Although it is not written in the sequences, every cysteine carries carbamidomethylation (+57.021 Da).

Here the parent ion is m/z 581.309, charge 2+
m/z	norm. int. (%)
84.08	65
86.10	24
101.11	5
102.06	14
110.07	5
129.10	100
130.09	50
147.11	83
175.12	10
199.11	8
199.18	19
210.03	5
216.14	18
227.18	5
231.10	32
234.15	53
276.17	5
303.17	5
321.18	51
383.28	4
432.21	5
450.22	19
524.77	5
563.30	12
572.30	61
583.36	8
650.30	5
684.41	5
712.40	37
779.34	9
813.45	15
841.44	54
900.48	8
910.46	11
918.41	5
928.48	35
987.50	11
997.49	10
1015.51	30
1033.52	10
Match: LLREAEESSK - confident, 99%
PTMs: none | Molecular formula: C48H84N14O19 | Backbone bonds with an ion: 9 of 9 | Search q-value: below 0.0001 | Source protein: Signal recognition particle receptor subunit alpha (Srpra, Q9DBG7) | Location: 120-129 | Organism: Mus musculus | Measured neutral mass: 1160.603 Da | Order not fixed by the main ion series: none
Fragment assignments: 129.10 is y1-H2O; 147.11 is y1; 84.08 is imm. K-NH3; 572.30 is p-H2O²⁺; 841.44 is b7; 234.15 is y2; 321.18 is y3; 130.09 is y1-NH3; 712.40 is b6; 928.48 is b8; 1015.51 is b9; 86.10 is imm. L/I; 450.22 is y4; 199.18 is a2; 216.14 is y2-H2O; 813.45 is a7; 102.06 is imm. E; 910.46 is b8-H2O; 997.49 is b9-H2O; 779.34 is y7; 583.36 is b5; 900.48 is a8; 432.21 is y4-H2O; 524.77 is y9²⁺; 650.30 is y6; 303.17 is y3-H2O; 101.11 is imm. K; 918.41 is y8-NH3; 227.18 is b2; 684.41 is a6; 383.28 is b3

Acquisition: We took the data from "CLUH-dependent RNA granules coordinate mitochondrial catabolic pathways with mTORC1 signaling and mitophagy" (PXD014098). The sample is from Mus musculus. Sample conditions: material: primary hepatocytes; genotype: liver-specific Cluh knockout. Enzyme used for proteolysis: trypsin. Acquisition: HCD on Q Exactive.